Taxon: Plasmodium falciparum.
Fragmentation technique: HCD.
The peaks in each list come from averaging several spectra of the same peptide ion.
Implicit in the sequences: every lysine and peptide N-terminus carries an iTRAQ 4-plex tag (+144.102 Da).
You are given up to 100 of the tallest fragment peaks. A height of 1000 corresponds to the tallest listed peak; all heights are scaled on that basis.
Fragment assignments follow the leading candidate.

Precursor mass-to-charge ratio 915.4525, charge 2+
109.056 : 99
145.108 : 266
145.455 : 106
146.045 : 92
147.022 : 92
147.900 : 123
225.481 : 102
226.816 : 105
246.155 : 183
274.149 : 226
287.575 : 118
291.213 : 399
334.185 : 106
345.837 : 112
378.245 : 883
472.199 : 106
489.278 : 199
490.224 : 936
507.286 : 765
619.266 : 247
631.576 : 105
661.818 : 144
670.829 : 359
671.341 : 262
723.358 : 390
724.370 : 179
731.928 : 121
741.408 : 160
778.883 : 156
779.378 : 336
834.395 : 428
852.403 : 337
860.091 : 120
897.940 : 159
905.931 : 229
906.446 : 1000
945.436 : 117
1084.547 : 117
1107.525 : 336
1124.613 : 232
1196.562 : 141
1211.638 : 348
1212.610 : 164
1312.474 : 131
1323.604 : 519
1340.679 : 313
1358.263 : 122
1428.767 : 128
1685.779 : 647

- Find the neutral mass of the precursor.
  The calculation (m/z − 1.00728) × 2 returns 1828.890 Da.

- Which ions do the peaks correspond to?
  m/z 291.213: y1
m/z 378.245: y2
m/z 507.286: y3
m/z 723.358: y5
m/z 852.403: y6
m/z 1124.613: y7
m/z 1211.638: y8
m/z 1340.679: y9
m/z 670.829: y9++
m/z 778.883: y11++
m/z 274.149: b1
m/z 490.224: b3
m/z 619.266: b4
m/z 1107.525: b7
m/z 1323.604: b9
m/z 489.278: y3-H2O
m/z 834.395: y6-H2O
m/z 246.155: a1
m/z 906.446: p-H2O++
m/z 145.108: cleaved tag
m/z 671.341: y9++ M+1
m/z 724.370: y5 M+1

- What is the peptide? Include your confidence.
  ETDESKETDESK
How sure: almost certain, 99%